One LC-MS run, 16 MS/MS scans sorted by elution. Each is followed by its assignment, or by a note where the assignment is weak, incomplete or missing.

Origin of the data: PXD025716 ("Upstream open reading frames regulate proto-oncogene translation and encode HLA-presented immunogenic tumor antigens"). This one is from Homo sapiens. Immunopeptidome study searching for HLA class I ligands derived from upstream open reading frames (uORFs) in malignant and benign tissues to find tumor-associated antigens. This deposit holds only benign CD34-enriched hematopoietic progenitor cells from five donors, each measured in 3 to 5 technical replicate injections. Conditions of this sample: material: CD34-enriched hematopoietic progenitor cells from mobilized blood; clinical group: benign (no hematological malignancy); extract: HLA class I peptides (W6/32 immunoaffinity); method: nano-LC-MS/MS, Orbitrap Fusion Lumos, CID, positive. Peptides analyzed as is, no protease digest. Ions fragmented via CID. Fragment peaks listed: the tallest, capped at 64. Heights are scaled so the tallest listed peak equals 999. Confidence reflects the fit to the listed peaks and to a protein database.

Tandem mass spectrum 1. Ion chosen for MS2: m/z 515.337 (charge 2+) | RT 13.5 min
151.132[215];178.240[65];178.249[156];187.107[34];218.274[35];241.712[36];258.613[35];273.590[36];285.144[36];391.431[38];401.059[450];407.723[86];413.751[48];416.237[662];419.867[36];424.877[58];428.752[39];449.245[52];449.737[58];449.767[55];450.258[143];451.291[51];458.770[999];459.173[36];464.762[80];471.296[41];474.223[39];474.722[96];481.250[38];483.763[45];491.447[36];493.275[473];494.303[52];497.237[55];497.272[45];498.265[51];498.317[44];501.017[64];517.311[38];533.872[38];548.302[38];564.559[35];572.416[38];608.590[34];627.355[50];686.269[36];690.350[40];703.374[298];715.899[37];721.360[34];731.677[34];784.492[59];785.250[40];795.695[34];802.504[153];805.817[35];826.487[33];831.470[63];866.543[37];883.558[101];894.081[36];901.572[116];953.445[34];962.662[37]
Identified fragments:
y5 572.416
y7 +TE 802.504
y8 +V 901.572
y8(2+) 451.291
b7 784.492
b8 +V 883.558
b8-NH3 866.543
Match: KVTEKVVVK
Assignment confidence: moderate, 70%
Other possibilities: KVKDILSKV [very weak, 5%]
More than one sequence is compatible with the scan.

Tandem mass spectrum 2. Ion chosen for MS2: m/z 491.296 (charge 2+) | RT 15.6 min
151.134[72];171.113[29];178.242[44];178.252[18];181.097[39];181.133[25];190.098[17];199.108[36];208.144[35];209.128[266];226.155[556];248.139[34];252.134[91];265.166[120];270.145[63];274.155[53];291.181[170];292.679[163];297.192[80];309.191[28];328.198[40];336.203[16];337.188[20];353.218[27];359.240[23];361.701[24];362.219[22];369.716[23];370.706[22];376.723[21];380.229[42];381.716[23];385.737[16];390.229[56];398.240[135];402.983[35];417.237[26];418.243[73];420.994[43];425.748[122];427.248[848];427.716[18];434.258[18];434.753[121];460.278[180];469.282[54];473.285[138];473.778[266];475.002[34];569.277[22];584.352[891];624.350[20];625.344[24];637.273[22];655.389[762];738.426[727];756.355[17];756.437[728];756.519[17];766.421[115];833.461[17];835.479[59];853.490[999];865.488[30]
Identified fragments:
y3 +RAL 359.240
y5 +PQ 584.352
y5(2+) 292.679
y6 +A 655.389
y6(2+) 328.198
y7 +T 756.437
y8 +P 853.490
y8(2+) 427.248
b2 +KP 226.155
b4 +TA 398.240
b7(2+) +PQR 390.229
b8(2+) +A 425.748
y7-H2O 738.426
y7-H2O(2+) 369.716
y8-H2O 835.479
y8-H2O(2+) 418.243
b2-H2O 208.144
b2-NH3 209.128
b3-H2O 309.191
b4-H2O 380.229
b7-NH3(2+) 381.716
b8-NH3 833.461
b8-NH3(2+) 417.237
internal-PT-CO 171.113
internal-PT-H2O 181.097
internal-PT 199.108
internal-PTA-H2O 252.134
internal-PTA 270.145
Match: KPTAPQRAL
Assignment confidence: very strong, 99%

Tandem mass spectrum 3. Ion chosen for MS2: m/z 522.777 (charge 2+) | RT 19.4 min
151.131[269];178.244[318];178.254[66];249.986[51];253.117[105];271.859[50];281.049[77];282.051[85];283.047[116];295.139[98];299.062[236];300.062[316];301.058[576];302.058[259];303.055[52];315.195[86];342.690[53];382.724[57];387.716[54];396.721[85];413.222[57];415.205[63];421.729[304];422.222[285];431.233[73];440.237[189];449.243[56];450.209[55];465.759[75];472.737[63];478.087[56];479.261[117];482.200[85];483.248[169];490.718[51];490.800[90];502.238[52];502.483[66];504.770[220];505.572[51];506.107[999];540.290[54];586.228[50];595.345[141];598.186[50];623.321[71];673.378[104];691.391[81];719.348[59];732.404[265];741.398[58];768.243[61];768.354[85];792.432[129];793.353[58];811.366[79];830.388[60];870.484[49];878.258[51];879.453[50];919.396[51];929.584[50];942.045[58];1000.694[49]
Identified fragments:
y2 +SF 253.117
y5 +KIT 595.345
y6 +H 732.404
y8(2+) +PQ 479.261
b4 450.209
b6 +KI 691.391
b7 +T 792.432
b7(2+) 396.721
b8(2+) +S 440.237
y4-H2O 449.243
y7-H2O(2+) 421.729
y7-NH3(2+) 422.222
b3-H2O 295.139
b6-H2O 673.378
b7-H2O(2+) 387.716
b8-H2O(2+) 431.233
Match: SPQHKITSF
Assignment confidence: very strong, 99%

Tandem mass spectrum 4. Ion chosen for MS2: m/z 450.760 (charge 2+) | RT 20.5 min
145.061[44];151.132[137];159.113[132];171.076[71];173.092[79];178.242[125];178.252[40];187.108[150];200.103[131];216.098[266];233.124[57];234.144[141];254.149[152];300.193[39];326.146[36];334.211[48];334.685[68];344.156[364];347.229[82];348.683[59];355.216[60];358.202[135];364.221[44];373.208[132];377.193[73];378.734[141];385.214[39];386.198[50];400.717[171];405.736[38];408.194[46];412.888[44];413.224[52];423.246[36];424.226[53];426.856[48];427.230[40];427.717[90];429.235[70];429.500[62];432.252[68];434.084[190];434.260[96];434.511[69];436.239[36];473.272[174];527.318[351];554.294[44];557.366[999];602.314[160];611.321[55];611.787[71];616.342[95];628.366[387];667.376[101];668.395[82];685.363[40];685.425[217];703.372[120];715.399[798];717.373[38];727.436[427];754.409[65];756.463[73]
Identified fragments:
y2 +SK 234.144
y3 +L 347.229
y5 +PI 557.366
y6 +Q 685.425
y7 +A 756.463
y7(2+) 378.734
b2 +SG 145.061
b3 +A 216.098
b4 +Q 344.156
b6 +PI 554.294
b7 +L 667.376
b8 +S 754.409
y6-NH3 668.395
y6-H2O(2+) 334.211
b4-H2O 326.146
Match: SGAQPILSK
Assignment confidence: very strong, 99%

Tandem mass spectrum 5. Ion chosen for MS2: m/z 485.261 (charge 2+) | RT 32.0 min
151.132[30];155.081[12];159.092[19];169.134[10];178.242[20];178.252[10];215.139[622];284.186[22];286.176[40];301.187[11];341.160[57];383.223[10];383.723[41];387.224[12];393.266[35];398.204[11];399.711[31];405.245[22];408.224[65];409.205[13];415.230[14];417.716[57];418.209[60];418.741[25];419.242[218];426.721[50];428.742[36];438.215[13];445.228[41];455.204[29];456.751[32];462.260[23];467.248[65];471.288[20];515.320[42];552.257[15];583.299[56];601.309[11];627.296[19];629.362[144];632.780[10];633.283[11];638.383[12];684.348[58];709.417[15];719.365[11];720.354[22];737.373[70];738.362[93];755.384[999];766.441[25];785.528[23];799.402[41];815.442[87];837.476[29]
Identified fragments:
y2 +PV 215.139
y3 +A 286.176
y4 +T 387.224
y5 +K 515.320
y6 +N 629.362
y7 +W 815.442
y7(2+) 408.224
y8(2+) +P 456.751
b2 +GP 155.081
b3 +W 341.160
b4 +N 455.204
b5 +K 583.299
b6 +T 684.348
b7 +A 755.384
b8(2+) +P 426.721
y7-NH3(2+) 399.711
b7-H2O 737.373
b7-NH3 738.362
b8-H2O(2+) 417.716
b8-NH3(2+) 418.209
internal-KTA 301.187
internal-NKTA 415.230
imm(W) 159.092
Match: GPWNKTAPV
Assignment confidence: very strong, 99%

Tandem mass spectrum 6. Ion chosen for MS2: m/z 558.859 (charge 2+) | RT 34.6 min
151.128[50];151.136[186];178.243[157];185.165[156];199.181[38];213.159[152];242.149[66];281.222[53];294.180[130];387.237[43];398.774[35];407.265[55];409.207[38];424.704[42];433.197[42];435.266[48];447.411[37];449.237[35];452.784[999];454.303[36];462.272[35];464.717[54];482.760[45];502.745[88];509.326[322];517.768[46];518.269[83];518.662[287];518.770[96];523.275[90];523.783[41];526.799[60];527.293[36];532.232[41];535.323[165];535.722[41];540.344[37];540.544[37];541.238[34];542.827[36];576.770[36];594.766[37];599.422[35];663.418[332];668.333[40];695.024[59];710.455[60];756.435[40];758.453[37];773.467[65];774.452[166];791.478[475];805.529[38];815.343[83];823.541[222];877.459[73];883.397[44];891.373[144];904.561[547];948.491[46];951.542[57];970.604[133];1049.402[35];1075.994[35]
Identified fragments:
y2 +FK 294.180
y3 +I 407.265
y4 +Q 535.323
y5 +K 663.418
y6 +Q 791.478
y7 +I 904.561
y7(2+) 452.784
y8(2+) +L 509.326
b2 +VL 213.159
b4 +IQ 454.303
b6 +KQ 710.455
b7 +I 823.541
b8 +F 970.604
y6-NH3 774.452
b7-H2O 805.529
a2 185.165
internal-IQ 242.149
Match: VLIQKQIFK
Assignment confidence: very strong, 99%

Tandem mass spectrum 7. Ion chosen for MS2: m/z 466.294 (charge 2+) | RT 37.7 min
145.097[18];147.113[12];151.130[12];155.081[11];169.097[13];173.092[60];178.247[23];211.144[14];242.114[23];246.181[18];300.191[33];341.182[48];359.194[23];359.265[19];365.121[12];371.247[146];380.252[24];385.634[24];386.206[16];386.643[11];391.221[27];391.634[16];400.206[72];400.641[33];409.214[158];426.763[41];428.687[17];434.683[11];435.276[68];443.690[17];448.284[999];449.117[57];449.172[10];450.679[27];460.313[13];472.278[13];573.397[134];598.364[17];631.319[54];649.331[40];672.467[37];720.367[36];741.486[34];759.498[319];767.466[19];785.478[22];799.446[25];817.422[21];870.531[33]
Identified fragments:
y1 +K 147.113
y2 +V 246.181
y3 +I 359.265
y4 +T 460.313
y5 +I 573.397
y6 +V 672.467
y7 +S 759.498
y7(2+) 380.252
b2 +AT 173.092
b4 +SV 359.194
b5 +I 472.278
b8 +TIV 785.478
y7-H2O 741.486
y7-H2O(2+) 371.247
b2-H2O 155.081
b3-H2O 242.114
b4-H2O 341.182
b8-H2O 767.466
a2 145.097
internal-SVI 300.191
Match: ATSVITIVK
Assignment confidence: very strong, 99%

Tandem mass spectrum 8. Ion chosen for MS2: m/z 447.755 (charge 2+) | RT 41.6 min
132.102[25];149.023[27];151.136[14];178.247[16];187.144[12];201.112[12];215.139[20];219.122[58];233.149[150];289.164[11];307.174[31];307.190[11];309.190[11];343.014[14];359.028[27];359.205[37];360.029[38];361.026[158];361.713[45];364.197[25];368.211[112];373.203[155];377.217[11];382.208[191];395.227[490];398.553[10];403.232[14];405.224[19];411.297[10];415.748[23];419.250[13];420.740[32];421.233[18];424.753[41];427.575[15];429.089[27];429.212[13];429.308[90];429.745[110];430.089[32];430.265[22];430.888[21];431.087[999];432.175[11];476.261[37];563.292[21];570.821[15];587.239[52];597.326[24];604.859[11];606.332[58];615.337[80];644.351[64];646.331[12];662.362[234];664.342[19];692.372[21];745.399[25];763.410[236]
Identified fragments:
y1 +L 132.102
y2 +T 233.149
y4 +SV 419.250
b4 405.224
b5 +A 476.261
b6 +S 563.292
b7 +V 662.362
b8 +T 763.410
b8(2+) 382.208
y2-H2O 215.139
y7-H2O(2+) 361.713
b7-H2O 644.351
b8-H2O 745.399
b8-H2O(2+) 373.203
Match: GPHIASVTL
Assignment confidence: very strong, 99%

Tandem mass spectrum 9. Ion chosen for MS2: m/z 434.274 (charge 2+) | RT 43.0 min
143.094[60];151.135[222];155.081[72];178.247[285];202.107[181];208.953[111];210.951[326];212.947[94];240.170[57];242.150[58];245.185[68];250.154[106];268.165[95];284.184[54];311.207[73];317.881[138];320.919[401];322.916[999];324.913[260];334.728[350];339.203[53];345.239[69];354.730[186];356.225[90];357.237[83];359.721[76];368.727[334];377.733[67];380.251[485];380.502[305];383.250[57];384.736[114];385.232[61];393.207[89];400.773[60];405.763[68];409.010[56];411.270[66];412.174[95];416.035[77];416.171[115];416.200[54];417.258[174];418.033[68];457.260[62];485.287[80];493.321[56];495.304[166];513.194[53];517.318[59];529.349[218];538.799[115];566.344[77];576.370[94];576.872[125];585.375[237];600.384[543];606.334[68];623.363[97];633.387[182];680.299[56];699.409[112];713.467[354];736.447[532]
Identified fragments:
y2 +LL 245.185
y5 +RAG 529.349
y6 +A 600.384
y7 +L 713.467
y7(2+) 357.237
y8(2+) +P 405.763
b2 +GP 155.081
b3 +L 268.165
b4 +A 339.203
b5 +R 495.304
b6 +A 566.344
b7 +G 623.363
b8 +L 736.447
b8(2+) 368.727
b3-H2O 250.154
b7-NH3 606.334
b8-H2O(2+) 359.721
a3 240.170
a4 311.207
internal-AGL 242.150
Match: GPLARAGLL
Assignment confidence: very strong, 99%

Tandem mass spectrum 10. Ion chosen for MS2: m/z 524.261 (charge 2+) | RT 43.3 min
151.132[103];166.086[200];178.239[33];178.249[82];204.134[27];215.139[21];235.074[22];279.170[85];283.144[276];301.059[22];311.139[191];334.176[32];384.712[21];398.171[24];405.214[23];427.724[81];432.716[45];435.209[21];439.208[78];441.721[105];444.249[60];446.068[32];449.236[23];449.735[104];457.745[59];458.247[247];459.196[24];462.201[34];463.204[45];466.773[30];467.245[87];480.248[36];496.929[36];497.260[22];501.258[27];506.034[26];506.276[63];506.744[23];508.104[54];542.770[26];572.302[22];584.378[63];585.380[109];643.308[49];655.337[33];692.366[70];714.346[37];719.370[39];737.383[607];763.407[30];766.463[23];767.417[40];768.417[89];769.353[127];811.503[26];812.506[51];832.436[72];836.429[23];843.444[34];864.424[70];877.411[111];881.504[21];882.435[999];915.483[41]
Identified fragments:
y1 +F 166.086
y2 +I 279.170
y6 737.383
b2 +FY 311.139
b3 +S 398.171
b6 +NKE 769.353
b7 +I 882.435
b7(2+) 441.721
y6-H2O 719.370
b7-H2O 864.424
b7-H2O(2+) 432.716
a2 283.144
Match: FYSNKEIF
Assignment confidence: strong, 95%
Probably mixed in: GIYAYGFEK (2+), giving b3 334.176, b4 405.214, y4 480.248, y5 643.308, y6 714.346, y7 877.411

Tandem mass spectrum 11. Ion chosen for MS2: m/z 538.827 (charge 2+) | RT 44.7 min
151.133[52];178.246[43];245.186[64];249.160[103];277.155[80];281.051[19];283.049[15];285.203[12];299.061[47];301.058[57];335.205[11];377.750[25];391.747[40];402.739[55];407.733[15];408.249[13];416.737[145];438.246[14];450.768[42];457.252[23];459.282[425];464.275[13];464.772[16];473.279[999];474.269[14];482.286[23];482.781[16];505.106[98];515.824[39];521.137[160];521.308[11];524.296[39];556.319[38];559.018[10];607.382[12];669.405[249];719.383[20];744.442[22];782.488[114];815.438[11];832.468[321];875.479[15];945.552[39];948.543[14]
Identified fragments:
y2 +IL 245.186
y3 +Y 408.249
y8 948.543
b2 +KR 285.203
b4 +GD 457.252
b5 +V 556.319
b6 +I 669.405
b6(2+) 335.205
b7 +Y 832.468
b7(2+) 416.737
b8 +I 945.552
b8(2+) 473.279
b7-NH3 815.438
b7-H2O(2+) 407.733
b8-H2O(2+) 464.275
internal-IY-CO 249.160
internal-IY 277.155
Match: KRGDVIYIL
Assignment confidence: very strong, 99%

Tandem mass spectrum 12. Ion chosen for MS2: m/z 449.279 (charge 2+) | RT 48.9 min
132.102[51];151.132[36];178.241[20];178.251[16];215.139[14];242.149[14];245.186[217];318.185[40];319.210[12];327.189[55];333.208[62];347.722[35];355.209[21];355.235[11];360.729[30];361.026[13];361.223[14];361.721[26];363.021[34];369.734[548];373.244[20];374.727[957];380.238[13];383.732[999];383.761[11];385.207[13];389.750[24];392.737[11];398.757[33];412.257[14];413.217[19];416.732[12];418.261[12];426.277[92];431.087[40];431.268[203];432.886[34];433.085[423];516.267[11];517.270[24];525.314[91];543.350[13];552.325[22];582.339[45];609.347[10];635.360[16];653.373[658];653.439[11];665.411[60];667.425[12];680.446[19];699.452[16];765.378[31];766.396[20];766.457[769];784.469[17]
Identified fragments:
y1 +L 132.102
y2 +L 245.186
y4 +GA 373.244
y6 +GL 543.350
y7 +R 699.452
y8(2+) +P 398.757
b3 +TPR 355.209
b5 +GL 525.314
b6 +G 582.339
b7 +A 653.373
b7(2+) 327.189
b8 +L 766.457
b8(2+) 383.732
y4-H2O 355.235
b7-H2O 635.360
b7-H2O(2+) 318.185
b8-H2O(2+) 374.727
internal-LGA 242.149
internal-PRGLGA 552.325
Match: TPRGLGALL
Assignment confidence: very strong, 99%

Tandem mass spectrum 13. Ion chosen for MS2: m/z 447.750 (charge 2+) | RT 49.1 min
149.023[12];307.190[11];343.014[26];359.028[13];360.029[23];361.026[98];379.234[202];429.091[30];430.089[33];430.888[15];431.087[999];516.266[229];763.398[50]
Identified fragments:
y5 516.266
b4 379.234
b8 763.398
Match: LPPAPGTEL
Assignment confidence: strong, 90%

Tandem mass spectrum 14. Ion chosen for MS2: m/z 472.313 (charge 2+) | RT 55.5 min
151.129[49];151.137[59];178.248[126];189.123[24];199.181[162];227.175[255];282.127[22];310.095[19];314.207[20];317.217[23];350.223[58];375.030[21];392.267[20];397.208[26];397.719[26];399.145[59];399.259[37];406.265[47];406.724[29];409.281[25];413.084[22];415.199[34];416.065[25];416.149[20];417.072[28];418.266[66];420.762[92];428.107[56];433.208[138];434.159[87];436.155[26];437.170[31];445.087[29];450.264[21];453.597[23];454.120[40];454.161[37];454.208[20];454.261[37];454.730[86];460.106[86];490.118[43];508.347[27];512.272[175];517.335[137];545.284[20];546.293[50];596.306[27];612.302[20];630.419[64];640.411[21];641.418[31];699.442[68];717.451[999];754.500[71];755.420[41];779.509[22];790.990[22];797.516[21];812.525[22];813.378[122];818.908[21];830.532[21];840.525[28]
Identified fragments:
y3 +LGK 317.217
y5 +SL 517.335
y6 +I 630.419
y7 +S 717.451
y8 +L 830.532
b2 +LL 227.175
b3 +S 314.207
b8 797.516
y7-H2O 699.442
y7-H2O(2+) 350.223
y8-H2O 812.525
b4-H2O 409.281
b8-H2O 779.509
a2 199.181
Match: LLSISLLGK
Assignment confidence: very strong, 98%

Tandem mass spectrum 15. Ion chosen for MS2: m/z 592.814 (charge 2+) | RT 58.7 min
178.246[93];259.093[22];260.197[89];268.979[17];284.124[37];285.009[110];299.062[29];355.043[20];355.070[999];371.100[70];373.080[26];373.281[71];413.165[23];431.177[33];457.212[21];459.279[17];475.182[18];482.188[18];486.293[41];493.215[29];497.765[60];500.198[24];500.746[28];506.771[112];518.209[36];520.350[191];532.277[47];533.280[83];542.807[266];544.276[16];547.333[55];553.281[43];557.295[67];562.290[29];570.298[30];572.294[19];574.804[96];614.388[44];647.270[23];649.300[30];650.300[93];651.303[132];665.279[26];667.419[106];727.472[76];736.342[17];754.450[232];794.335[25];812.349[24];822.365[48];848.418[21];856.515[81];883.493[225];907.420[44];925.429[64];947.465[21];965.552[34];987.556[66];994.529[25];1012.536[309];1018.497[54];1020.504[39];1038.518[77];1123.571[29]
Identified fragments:
y2 +LK 260.197
y3 +I 373.281
y4 +F 520.350
y5 +F 667.419
y6 +S 754.450
y7 +E 883.493
y8 +E 1012.536
y8(2+) 506.771
y9(2+) +T 557.295
b4 431.177
b5 +S 518.209
b6 +F 665.279
b7 +F 812.349
b8 +I 925.429
b9 +L 1038.518
y8-H2O 994.529
y8-H2O(2+) 497.765
b3-H2O 284.124
b4-H2O 413.165
b5-H2O 500.198
b6-H2O 647.270
b7-H2O 794.335
b8-H2O 907.420
b9-H2O 1020.504
Match: ATEESFFILK
Assignment confidence: very strong, 99%

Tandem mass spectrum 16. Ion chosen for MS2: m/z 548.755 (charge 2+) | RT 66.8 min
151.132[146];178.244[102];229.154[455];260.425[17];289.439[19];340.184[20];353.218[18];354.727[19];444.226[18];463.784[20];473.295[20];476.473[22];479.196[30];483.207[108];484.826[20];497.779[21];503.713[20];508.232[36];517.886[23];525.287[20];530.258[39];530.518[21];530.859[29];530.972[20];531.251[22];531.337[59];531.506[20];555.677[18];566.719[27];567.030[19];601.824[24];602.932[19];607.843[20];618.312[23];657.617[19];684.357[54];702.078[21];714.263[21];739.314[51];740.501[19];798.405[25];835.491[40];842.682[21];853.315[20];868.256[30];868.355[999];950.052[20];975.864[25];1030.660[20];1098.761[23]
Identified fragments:
y2 +PL 229.154
y5 +PYE 618.312
b4 479.196
b6 +PY 739.314
b7 +E 868.355
y3-H2O 340.184
Match: M(+15.99)PFSPYEPL
Assignment confidence: strong, 90%